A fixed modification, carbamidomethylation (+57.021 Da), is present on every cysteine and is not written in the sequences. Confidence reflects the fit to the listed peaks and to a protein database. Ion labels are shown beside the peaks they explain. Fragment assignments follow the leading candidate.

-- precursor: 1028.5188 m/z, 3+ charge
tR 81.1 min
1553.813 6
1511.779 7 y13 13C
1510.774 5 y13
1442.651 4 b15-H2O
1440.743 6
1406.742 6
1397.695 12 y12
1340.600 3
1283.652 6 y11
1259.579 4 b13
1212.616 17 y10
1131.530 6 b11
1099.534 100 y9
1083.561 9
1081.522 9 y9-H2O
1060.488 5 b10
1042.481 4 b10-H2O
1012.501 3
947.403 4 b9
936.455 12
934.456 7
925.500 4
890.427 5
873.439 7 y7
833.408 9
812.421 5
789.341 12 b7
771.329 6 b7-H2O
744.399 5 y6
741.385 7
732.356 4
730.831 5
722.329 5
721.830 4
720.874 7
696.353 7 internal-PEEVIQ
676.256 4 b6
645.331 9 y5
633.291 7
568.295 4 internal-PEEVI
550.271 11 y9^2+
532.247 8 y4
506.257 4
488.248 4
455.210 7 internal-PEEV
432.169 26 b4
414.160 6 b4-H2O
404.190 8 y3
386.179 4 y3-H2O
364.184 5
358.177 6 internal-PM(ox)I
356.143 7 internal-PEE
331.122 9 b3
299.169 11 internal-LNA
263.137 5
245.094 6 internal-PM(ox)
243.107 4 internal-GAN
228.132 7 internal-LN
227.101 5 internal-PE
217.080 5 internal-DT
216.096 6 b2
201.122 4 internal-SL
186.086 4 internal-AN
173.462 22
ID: TNDTPM(ox)IGTLAGANSLLNALPEEVIQHTF, 90%; else TNDTP(ox)MIGTLAGANSLLNALPEEVIQHTF, 5%
Positional isomers that this scan does not fully resolve.
Modifications: oxidation on M6
Monoisotopic mass: 3082.5281 Da
Precursor mass error: +2.1 ppm
Intensity explained: 71%
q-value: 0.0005
Observed mass: 3082.535 Da
Order taken from the database: T1-N2, P5-M6, G8-T9, G12-A13, N14-L16, P21-E22, H27-F29

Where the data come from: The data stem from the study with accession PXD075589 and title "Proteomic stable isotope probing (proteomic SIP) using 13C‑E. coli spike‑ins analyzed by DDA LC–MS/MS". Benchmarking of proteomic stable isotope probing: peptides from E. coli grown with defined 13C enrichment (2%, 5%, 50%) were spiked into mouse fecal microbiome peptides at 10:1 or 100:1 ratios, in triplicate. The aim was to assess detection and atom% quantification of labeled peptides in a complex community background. Experimental condition: organism: mouse gut microbiome with Escherichia coli spike-in; material: feces peptides spiked with E. coli peptides; treatment: 13C-labeled E. coli peptide spike-in; dose: 50 atom% 13C. Proteolytic enzyme: trypsin. The measurements used Orbitrap Fusion as the mass spectrometer and HCD for fragmentation.